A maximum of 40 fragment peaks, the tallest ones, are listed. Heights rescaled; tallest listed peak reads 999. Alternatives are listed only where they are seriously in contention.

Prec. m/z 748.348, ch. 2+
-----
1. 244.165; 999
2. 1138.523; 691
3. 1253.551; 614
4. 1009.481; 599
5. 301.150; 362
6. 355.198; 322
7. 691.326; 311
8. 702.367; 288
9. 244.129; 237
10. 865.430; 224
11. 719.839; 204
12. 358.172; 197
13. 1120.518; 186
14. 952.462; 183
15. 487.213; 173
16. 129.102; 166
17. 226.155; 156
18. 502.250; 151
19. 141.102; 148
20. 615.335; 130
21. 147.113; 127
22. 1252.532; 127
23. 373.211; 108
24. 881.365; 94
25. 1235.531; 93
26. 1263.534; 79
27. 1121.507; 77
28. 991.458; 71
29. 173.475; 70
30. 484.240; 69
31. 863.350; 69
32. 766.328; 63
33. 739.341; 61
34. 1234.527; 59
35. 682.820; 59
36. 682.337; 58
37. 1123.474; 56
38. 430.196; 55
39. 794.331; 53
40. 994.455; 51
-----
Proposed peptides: {"K(gg)DEGSYSLEEPK": 0.99}
Theoretical neutral mass: 1494.6838 Da
Share of listed intensity explained: 76%
Source protein: Syndecan-1 (Sdc1, P18828)
Protein positions: 282-293
Protein's organism: Mus musculus
Assigned peaks: 129.102 (y1-H2O), 147.113 (y1), 226.155 (y2-H2O), 244.165 (y2), 355.198 (y3-H2O), 358.172 (b2), 373.211 (y3), 484.240 (y4-H2O), 487.213 (b3), 502.250 (y4), 615.335 (y5), 702.367 (y6), 739.341 (p-H2O++), 794.331 (b6), 863.350 (b7-H2O), 865.430 (y7), 881.365 (b7), 952.462 (y8), 994.455 (b8), 1009.481 (y9), 1120.518 (y10-H2O), 1121.507 (y10-NH3), 1138.523 (y10), 1234.527 (b10-H2O), 1252.532 (b10), 1253.551 (y11)

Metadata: The sample analysed here came from Mus musculus. Recorded for this sample: material: liver tissue; health: hepatocellular carcinoma. Proteins were digested with trypsin. These are HCD spectra acquired on Orbitrap Fusion.